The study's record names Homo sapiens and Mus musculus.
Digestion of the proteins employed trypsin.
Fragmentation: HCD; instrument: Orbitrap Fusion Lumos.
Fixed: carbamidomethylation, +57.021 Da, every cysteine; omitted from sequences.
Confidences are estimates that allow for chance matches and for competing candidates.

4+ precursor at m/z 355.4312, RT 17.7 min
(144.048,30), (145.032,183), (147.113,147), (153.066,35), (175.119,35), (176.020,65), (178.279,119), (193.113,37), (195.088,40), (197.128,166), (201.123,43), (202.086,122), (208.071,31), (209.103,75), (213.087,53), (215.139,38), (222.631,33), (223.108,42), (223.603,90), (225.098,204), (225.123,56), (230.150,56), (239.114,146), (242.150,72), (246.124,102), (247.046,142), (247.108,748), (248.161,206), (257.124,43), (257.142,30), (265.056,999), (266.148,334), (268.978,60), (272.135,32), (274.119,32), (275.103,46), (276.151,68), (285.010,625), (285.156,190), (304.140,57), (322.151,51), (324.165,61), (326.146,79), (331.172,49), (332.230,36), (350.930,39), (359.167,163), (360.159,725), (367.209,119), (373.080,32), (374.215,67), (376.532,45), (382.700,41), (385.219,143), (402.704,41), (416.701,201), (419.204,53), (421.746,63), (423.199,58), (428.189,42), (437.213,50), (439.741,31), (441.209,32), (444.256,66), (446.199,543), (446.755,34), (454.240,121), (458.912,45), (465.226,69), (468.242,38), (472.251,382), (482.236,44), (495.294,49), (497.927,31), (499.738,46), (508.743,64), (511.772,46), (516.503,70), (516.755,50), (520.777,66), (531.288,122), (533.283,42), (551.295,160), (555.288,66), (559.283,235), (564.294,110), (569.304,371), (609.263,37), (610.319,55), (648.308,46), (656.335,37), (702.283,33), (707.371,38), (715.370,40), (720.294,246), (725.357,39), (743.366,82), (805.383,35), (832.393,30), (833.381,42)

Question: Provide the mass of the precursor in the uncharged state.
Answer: With 1.00728 as the proton mass, (m/z − 1.00728) × 4 = 1417.696 Da.

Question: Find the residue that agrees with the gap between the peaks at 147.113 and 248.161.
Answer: Taking the difference yields 101.048, in agreement with threonine (T), residue mass 101.048.

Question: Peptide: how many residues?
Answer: Its length is 12 residues.

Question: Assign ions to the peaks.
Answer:
147.113  y1+
193.113  y3++
230.150  y2-H2O+
248.161  y2+
274.119  b2-H2O+
275.103  b2-NH3+
276.151  y5-H2O++
285.156  y5++
304.140  internal PSH-H2O
322.151  internal PSH
326.146  internal SHT
331.172  internal SSR
350.930  p-H2O++++
359.167  internal SRD
360.159  b6-H2O++
367.209  y3-H2O+
376.532  y10+++
385.219  y3+
416.701  b7-H2O++
423.199  internal PSHT
446.199  internal SSRD
454.240  y4-H2O+
465.226  b8-H2O++
472.251  y4+
508.743  b9-H2O++
511.772  y9-H2O++
520.777  y9++
551.295  y5-H2O+
555.288  y10-H2O++
564.294  y10++
569.304  y5+
720.294  b6-NH3+
832.393  b7-H2O+
833.381  b7-NH3+

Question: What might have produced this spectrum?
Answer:
1. QYSSRDLPSHTK: 0.99

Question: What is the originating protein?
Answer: Spliceosome-associated protein CWC15 homolog (CWC15, Q9P013, Homo sapiens), residues 29 to 40; it is shared, with other genes numbering 1.

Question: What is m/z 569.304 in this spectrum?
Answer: m/z 569.304, ion y5+, the last 5 residues (PSHTK), charge 1+.

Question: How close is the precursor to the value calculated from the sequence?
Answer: Calculation gives m/z 355.4310, hence an error of +0.5 ppm.